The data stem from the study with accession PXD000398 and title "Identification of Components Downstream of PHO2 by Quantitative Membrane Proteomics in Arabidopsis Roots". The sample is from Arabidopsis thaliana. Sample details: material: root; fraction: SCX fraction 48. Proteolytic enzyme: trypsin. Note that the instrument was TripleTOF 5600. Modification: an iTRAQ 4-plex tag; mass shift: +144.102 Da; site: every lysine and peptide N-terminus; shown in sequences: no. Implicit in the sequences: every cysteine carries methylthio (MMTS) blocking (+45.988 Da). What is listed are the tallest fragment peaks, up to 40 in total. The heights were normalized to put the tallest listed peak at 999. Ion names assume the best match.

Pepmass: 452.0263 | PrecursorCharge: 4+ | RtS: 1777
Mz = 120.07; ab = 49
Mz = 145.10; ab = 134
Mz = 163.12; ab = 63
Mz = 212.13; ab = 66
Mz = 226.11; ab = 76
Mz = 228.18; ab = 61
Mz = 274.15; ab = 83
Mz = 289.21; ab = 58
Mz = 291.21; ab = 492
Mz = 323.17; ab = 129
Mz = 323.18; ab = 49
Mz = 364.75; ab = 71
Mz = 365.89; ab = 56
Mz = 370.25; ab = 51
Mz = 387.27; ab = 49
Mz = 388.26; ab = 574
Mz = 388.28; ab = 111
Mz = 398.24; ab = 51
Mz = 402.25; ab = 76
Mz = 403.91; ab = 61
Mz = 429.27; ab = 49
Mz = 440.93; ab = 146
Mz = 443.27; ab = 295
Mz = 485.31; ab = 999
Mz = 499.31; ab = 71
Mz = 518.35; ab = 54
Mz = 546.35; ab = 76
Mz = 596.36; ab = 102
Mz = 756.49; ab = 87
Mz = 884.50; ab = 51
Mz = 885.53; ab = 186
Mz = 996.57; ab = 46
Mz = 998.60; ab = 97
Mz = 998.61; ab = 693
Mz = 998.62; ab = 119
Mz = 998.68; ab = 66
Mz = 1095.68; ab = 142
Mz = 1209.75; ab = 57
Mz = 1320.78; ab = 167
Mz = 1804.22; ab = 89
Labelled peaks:
mz,ion
485.31,y3
998.61,b6
388.26,y2
291.21,y1
443.27,b5²⁺
885.53,b5
1320.78,b9
1095.68,b7
596.36,y4-NH3
756.49,b4
274.15,b1
546.35,b2
518.35,a2
Candidates:
  EKPLELPPQPPK, 99%
Modifications: only the fixed ones; Molecular formula: C76[13C]9H141N18[15N]3O21; Precursor mass error: -3.5 ppm; Intensity explained: 66%; Cleavages seen: 9 of 11; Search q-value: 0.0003; Measured neutral mass: 1804.076 Da; Residues whose order the peaks leave open: P3-L4, P8-Q9